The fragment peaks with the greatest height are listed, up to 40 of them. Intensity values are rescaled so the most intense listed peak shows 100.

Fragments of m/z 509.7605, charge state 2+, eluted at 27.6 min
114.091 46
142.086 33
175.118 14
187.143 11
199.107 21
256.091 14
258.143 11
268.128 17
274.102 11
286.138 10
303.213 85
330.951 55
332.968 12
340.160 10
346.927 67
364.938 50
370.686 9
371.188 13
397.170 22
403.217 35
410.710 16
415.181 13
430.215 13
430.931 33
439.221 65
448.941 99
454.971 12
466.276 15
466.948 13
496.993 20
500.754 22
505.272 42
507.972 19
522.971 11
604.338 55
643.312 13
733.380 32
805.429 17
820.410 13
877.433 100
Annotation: y1 at 175.118; y2 at 303.213; y4 at 505.272; y5 at 604.338; y6 at 733.380; y7 at 820.410; y7^2 at 410.710; y8 at 877.433; y8^2 at 439.221; b1 at 142.086; b2 at 199.107; b3 at 286.138; b4 at 415.181; y8-18^2 at 430.215; b3-18 at 268.128; b4-18 at 397.170; a1 at 114.091; a3 at 258.143; precursor-18^2 at 500.754; internal GSE-18 at 256.091; internal GSE at 274.102
Best match: [Acetyl]-VGSEVSDKR
Confidence: 0.99
Elemental formula: C41H71N13O17
Calculated mass: 1017.5091 Da
Error: -2.6 ppm
Explained intensity: 56%
Bonds covered: 7 of 8
Observed mass: 1017.506 Da
Order not fixed by the main ion series: S6-D7

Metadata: Biological source: Homo sapiens. The experiment used HCD for fragmentation.